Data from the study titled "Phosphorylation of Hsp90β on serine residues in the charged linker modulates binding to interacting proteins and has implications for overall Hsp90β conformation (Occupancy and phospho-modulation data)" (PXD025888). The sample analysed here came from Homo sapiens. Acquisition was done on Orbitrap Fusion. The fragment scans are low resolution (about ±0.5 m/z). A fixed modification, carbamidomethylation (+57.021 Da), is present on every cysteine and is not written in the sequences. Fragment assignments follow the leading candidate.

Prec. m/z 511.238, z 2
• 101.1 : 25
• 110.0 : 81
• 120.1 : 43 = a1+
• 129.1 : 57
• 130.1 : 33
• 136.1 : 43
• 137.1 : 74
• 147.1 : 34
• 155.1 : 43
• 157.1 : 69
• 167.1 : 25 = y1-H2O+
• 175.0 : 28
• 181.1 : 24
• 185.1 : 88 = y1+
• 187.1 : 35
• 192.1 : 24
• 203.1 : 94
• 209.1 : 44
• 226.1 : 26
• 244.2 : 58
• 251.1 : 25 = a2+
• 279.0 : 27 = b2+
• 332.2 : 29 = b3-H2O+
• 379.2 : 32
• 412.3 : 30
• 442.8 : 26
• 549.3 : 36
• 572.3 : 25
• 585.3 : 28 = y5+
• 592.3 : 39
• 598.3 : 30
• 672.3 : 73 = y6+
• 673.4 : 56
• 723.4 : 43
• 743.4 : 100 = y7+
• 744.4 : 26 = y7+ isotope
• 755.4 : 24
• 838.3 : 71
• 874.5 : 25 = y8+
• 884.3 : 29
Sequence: M[+15.9949]MASGLTER[+10.0083] (confidence 0.95); or MM[+15.9949]ASGLTER[+10.0083] (confidence 0.05)
The peaks do not settle the modification site.
Mods: oxidation on M1 and a heavy SILAC label on R9; Elemental formula: C33[13C]6H70N8[15N]4O15S2; Bonds covered: 5 of 8; Source protein: ATP-binding cassette sub-family F member 2 (ABCF2, Q9UG63); Location: 366-374; Organism: Homo sapiens